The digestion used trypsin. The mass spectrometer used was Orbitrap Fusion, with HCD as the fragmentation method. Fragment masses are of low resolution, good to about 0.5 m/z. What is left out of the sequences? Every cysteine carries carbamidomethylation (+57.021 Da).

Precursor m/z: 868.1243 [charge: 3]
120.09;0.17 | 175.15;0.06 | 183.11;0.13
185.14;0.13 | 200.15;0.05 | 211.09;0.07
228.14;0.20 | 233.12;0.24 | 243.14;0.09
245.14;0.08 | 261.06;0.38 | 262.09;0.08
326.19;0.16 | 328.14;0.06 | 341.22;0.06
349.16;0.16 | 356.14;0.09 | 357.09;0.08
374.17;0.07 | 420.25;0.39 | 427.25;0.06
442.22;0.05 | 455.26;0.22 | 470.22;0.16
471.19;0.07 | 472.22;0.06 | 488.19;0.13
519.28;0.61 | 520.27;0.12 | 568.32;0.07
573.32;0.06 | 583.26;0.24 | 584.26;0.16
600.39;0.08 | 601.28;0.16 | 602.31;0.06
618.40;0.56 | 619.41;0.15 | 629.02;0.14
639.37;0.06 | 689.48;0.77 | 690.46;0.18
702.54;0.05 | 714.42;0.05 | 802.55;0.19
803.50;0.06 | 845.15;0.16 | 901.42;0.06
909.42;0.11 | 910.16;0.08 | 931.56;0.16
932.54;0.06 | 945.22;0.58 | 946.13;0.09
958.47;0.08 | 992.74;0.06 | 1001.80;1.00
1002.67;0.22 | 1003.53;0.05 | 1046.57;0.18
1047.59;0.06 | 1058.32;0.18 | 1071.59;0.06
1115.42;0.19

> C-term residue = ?
R, that is, arginine.

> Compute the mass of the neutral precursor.
From (m/z − 1.00728) × 3 we get 2601.351 Da.

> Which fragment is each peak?
175.15 y_1 +R | 349.16 y_3 +SS | 420.25 y_4 +A | 519.28 y_5 +V | 618.40 y_6 +V | 689.48 y_7 +A | 802.55 y_8 +L | 931.56 y_9 +E | 1046.57 y_10 +D | 629.02 y_12^2 +PI | 702.54 y_13^2 +F | 845.15 y_15^2 +RE | 909.42 y_16^2 +E | 945.22 y_17^2 +A | 1001.80 y_18^2 +L | 1058.32 y_19^2 +I | 1115.42 y_20^2 +N | 261.06 b_2 +EM | 374.17 b_3 +I | 488.19 b_4 +N | 714.42 b_6 +IL | 245.14 y_2-NH3 | 243.14 b_2-H2O | 356.14 b_3-H2O | 470.22 b_4-H2O | 583.26 b_5-H2O | 233.12 a_2 | 573.32 a_5 | 120.09 F immonium | 520.27 y_5 M+1 | 619.41 y_6 M+1 | 690.46 y_7 M+1 | 803.50 y_8 M+1 | 932.54 y_9 M+1 | 1047.59 y_10 M+1

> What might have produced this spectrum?
* EMINILAEREFPIDELAVVASSR - 0.99

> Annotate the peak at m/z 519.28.
m/z 519.28 is identified as y_5, representing the last 5 residues (VASSR), charge 1+.

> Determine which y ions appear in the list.
y1, y3, y4, y5, y6, y7, y8, y9, y10, y12, y13, y15, y16, y17, y18, y19 and y20.

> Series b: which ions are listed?
b2, b3, b4 and b6.

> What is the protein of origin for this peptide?
Aspartate-semialdehyde dehydrogenase (asd, A0A7Y7QS36, Sphingomonas sanguinis), residues 17 to 39.